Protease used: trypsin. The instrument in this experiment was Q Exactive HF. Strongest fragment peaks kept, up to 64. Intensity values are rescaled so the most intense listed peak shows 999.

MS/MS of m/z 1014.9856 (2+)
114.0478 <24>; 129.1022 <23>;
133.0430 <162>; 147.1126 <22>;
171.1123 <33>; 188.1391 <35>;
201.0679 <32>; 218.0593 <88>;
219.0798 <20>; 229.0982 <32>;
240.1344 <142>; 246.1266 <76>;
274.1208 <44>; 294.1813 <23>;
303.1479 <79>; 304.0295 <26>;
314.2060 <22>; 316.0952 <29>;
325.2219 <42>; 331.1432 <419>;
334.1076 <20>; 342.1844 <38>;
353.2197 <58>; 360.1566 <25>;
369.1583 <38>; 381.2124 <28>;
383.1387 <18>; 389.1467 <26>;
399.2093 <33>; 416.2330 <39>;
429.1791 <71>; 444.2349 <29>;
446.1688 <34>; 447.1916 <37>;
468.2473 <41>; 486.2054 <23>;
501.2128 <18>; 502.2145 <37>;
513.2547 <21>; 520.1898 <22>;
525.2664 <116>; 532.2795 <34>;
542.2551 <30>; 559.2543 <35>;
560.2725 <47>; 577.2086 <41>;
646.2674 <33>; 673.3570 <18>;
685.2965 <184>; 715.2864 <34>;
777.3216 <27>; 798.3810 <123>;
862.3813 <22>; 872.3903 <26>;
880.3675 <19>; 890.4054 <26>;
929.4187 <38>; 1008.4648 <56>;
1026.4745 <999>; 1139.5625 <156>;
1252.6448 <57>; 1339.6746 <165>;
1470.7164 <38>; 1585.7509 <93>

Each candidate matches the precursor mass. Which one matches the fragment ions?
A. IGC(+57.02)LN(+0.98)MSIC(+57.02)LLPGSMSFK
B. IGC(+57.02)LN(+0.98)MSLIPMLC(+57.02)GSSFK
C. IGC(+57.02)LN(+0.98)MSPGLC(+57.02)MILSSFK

Candidate B. Matched fragment ions of the b and y series: 14 for A, 19 for B and 13 for C.

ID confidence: confident
Labelled peaks:
- y1+, 147.11
- y2+, 294.18
- y3+, 381.21
- y4+, 468.25
- y5+, 525.27
- y6+, 685.30
- y7+, 798.38
- y8+, 929.42
- y9+, 1026.47
- y10+, 1139.56
- y11+, 1252.64
- y12+, 1339.67
- y13+, 1470.72
- y14+, 1585.75
- b2+, 171.11
- b3+, 331.14
- b5+, 559.25
- b7+, 777.32
- b8+, 890.41
- y1-H2O+, 129.10
- y9-H2O+, 1008.46
- a3+, 303.15
- int. MS-H2O, 201.07
- int. GC(+57.02), 218.06
- int. MS, 219.08
- int. PM, 229.10
- int. C(+57.02)L-CO, 246.13
- int. C(+57.02)L, 274.12
- int. SLI, 314.21
- int. N(+0.98)MS-H2O, 316.10
- int. N(+0.98)MS, 334.11
- int. IPM, 342.18
- int. LN(+0.98)M, 360.16
- int. C(+57.02)LN(+0.98), 389.15
- int. GC(+57.02)LN(+0.98), 446.17
- int. LN(+0.98)MS, 447.19
- int. PMLC(+57.02), 502.21
- int. C(+57.02)LN(+0.98)M, 520.19
- int. PMLC(+57.02)GS, 646.27
- imm(C(cam)), 133.04